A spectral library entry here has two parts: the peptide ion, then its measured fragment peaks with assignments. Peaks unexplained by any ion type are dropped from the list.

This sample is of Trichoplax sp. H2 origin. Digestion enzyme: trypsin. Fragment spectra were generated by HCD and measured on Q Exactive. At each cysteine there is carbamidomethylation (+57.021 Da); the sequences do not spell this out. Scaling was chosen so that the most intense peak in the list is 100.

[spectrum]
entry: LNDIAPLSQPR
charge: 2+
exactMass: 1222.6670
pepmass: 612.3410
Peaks
86.097 | 100 L/I immonium;
173.128 | 13 LS-CO internal;
175.119 | 10 y1;
183.113 | 5 LS-H2O internal;
201.124 | 13 LS internal;
211.108 | 11 b2-NH3;
226.118 | 10 QP internal;
228.134 | 23 b2;
230.077 | 9 ND internal;
272.169 | 7 y2;
315.166 | 4 a3;
326.135 | 5 b3-NH3;
343.160 | 63 b3;
697.399 | 73 y6;
768.438 | 44 y7;
881.515 | 5 y8;
996.547 | 15 y9
Assignment confidence: high

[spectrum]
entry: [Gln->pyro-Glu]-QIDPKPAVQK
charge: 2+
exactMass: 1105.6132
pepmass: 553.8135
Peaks
84.045 | 15 a1;
84.081 | 29 K-NH3 immonium;
86.097 | 34 L/I immonium;
101.071 | 13 Q immonium;
129.102 | 100 y1-H2O;
130.086 | 17 y1-NH3;
147.113 | 26 y1;
169.097 | 5 PA internal;
197.128 | 11 a2;
201.124 | 8 ID-CO internal;
225.123 | 5 b2;
226.155 | 44 PK internal;
229.117 | 6 ID internal;
257.160 | 8 y2-H2O;
258.144 | 12 y2-NH3;
268.165 | 6 PAV internal;
275.171 | 7 y2;
384.241 | 64 y7 2+;
396.222 | 6 PAVQ internal;
493.313 | 7 PKPAV internal;
525.301 | 5 y5-NH3;
542.329 | 54 y5;
733.383 | 5 b7
Assignment confidence: high

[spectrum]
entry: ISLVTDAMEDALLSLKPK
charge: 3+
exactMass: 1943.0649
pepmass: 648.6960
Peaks
147.112 | 14 y1;
173.127 | 98 a2;
183.112 | 18 b2-H2O;
185.164 | 45 LV-CO internal;
201.122 | 100 b2;
213.159 | 17 LV internal;
217.081 | 23 TD internal;
226.153 | 18 y2-H2O;
244.164 | 88 y2;
288.116 | 39 TDA internal;
296.195 | 76 b3-H2O;
298.137 | 8 VTD-H2O internal;
300.190 | 14 SLV internal;
314.205 | 19 b3;
316.149 | 9 VTD internal;
372.258 | 32 y3;
387.186 | 10 VTDA internal;
485.342 | 9 y4;
572.373 | 53 y5;
658.366 | 12 y12 2+;
685.458 | 36 y6;
766.402 | 46 y14 2+;
798.543 | 17 y7;
815.935 | 28 y15 2+;
869.579 | 16 y8;
872.472 | 13 y16 2+;
915.993 | 12 y17 2+;
984.602 | 26 y9;
1113.644 | 34 y10;
1244.685 | 22 y11;
1315.721 | 9 y12;
1430.742 | 9 y13
Assignment confidence: high